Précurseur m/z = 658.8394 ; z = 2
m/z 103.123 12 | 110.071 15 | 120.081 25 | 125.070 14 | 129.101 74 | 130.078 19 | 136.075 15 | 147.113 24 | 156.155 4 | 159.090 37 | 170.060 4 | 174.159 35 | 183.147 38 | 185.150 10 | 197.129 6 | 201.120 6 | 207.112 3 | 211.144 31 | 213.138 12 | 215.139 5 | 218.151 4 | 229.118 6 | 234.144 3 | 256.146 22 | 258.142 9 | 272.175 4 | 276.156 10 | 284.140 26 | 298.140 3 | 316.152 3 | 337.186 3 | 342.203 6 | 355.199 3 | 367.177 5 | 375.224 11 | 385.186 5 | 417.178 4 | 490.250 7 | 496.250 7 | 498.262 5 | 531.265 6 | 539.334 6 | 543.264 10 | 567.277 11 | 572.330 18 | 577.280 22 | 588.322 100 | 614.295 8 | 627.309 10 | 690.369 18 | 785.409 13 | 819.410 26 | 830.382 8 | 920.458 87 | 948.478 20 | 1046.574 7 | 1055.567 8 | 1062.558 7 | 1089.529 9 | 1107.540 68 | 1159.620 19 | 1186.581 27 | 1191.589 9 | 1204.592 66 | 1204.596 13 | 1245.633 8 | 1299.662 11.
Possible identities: {"LPWTELSDVEK": "very high"}
Molecular formula: C60H93N13O20
Theoretical neutral mass: 1315.6660 Da
Error: -1.3 ppm
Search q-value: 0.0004
Peak assignments: 147.11: y1, 276.16: y2, 375.22: y3, 490.25: y4, 577.28: y5, 690.37: y6, 819.41: y7, 920.46: y8, 211.14: b2, 627.31: b5, 129.10: y1-18, 258.14: y2-18, 183.15: a2, 298.14: internal LSD-18, 316.15: internal LSD, 367.18: internal PWT-18, 385.19: internal PWT, 417.18: internal WTE, 159.09: immonium W

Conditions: Digestion: trypsin.